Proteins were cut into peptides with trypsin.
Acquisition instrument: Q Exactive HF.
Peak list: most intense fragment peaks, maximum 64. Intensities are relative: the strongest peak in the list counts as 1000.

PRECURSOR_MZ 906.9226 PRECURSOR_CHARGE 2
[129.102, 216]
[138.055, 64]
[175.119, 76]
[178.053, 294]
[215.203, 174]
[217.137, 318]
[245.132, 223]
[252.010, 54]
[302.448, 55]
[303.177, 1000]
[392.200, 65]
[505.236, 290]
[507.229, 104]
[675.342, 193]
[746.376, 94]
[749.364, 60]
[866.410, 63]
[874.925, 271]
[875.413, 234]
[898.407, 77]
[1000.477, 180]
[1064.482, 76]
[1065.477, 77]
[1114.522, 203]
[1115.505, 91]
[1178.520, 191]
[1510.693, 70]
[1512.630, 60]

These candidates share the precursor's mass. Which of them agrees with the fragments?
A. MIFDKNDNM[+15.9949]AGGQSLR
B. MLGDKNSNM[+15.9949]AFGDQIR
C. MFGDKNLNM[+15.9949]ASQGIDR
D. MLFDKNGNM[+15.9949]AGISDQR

Option D, MLFDKNGNM[+15.9949]AGISDQR.

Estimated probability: 0.99
Assigned peaks: 175.119 is y1, 217.137 is a2, 245.132 is b2, 303.177 is y2, 392.200 is b3, 505.236 is y4, 507.229 is b4, 675.342 is y6, 746.376 is y7, 749.364 is b6, 874.925 is prec-CH4SO++, 875.413 is y8-H2O, 898.407 is prec-NH3++, 1000.477 is y10-CH4SO, 1064.482 is y10, 1065.477 is y10 13C, 1114.522 is y11-CH4SO, 1178.520 is y11